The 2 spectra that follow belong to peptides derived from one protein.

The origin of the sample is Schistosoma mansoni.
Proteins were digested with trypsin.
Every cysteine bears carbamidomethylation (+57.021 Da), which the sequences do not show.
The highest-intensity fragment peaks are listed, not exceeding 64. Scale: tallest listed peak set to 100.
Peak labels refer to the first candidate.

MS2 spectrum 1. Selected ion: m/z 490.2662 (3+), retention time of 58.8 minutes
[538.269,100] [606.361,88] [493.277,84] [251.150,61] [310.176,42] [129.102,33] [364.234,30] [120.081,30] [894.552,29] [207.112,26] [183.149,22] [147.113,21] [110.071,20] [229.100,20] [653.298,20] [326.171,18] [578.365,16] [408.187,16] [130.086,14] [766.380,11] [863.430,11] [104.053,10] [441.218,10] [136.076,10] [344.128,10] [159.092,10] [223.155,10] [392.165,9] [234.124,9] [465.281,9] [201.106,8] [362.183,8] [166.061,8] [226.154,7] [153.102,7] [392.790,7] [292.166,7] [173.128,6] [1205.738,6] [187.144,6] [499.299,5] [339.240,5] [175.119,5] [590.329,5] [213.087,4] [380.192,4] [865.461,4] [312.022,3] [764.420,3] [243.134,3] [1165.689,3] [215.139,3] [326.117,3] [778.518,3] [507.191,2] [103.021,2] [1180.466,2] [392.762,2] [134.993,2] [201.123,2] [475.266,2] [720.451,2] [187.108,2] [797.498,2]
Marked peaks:
y1: 147.113
y2: 310.176
y3: 441.218
y4: 538.269
y5: 653.298
y6: 766.380
y7: 863.430
b2: 251.150
b3: 364.234
b4: 493.277
b5: 606.361
y1-H2O: 129.102
y1-NH3: 130.086
y2-H2O: 292.166
b4-H2O: 475.266
a2: 223.155
a4: 465.281
a5: 578.365
int(PM-CO): 201.106
int(DP): 213.087
int(IE-CO): 215.139
int(PM): 229.100
int(IE): 243.134
int(PID): 326.171
int(DPM): 344.128
int(HIE-H2O): 362.183
int(HIE): 380.192
int(PMY): 392.165
int(DPMY): 507.191
imm. M: 104.053
imm. H: 110.071
imm. Y: 136.076
First choice: LHIEIPIDPMYK (99%)

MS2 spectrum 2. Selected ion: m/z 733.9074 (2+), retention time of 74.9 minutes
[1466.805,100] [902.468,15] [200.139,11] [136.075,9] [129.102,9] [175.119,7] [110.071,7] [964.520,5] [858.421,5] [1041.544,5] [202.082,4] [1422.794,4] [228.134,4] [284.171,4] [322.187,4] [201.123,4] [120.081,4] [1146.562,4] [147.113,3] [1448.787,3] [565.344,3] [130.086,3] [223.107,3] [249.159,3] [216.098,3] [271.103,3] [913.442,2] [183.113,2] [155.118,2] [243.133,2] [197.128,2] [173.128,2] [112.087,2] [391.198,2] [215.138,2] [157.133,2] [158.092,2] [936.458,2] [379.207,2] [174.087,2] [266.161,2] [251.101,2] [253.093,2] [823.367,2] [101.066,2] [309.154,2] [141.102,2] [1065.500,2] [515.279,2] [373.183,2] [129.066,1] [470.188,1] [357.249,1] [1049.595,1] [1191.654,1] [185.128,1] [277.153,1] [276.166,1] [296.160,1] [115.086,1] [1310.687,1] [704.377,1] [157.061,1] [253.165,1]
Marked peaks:
y1: 175.119
y2: 276.166
y8: 902.468
b3: 296.160
b5: 565.344
b9: 964.520
b11: 1191.654
y1-NH3: 158.092
y3-NH3: 373.183
y9-NH3: 1041.544
a2: 197.128
p: 1466.805
imm. R-NH3: 112.087
First choice: (-17.03)-QIAIRPTSNINTR (99%)

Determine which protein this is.
SHSP domain-containing protein (A0A5K4F2Q3).

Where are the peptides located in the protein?
QIAIRPTSNINTR (230-242), LHIEIPIDPMYK (270-281).

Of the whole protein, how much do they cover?
Out of 350 residues, 25; that is 7%.